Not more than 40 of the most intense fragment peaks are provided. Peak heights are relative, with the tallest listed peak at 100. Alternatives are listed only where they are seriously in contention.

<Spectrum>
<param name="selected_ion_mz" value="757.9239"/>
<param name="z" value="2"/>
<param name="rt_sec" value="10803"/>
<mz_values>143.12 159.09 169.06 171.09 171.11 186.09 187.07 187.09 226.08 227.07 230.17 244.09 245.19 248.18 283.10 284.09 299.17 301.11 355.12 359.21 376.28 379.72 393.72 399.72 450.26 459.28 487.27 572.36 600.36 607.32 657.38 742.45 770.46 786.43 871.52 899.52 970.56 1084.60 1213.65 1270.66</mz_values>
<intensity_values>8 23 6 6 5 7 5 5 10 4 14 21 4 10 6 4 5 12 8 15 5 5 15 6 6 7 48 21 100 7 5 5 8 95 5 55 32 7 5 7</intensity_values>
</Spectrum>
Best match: [TMT6plex]-EQLWLANEGLI 99%
PTMs: a TMT 6/10/11-plex tag on the N-terminus | Theoretical neutral mass: 1513.8343 Da | Matched intensity: 84% | Bond coverage: 9 of 10 | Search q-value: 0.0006 | Protein: Ras GTPase-activating-like protein IQGAP1 (IQGAP1, P46940) | Protein positions: 739-749 | Cleavage: one end was not made by the enzyme | Residues the ladder does not order: none
Assigned peaks:
245.19,y2
359.21,b1
487.27,b2
600.36,b3
786.43,b4
899.52,b5
970.56,b6
1084.60,b7
1213.65,b8
1270.66,b9
459.28,a2
572.36,a3
871.52,a5
143.12,internal GL-CO
169.06,internal EG-H2O
171.11,internal GL
186.09,internal AN
187.07,internal EG
226.08,internal NE-H2O
244.09,internal NE
283.10,internal NEG-H2O
299.17,internal LAN
301.11,internal NEG
159.09,imm W
230.17,intact tag

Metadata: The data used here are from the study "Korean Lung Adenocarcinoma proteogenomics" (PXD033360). Sample organism: Homo sapiens. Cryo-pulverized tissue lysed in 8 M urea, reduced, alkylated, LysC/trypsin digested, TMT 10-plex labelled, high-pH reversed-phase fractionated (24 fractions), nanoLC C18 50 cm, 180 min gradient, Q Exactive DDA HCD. Recorded for this sample: material: lung tissue; clinical group: never-smoker lung adenocarcinoma without EGFR or ALK alteration; extract: tryptic peptides, high-pH reversed-phase fraction, global proteome; fraction: 14. Proteins were digested with trypsin. The mass spectrometer used was Q Exactive, with HCD as the fragmentation method.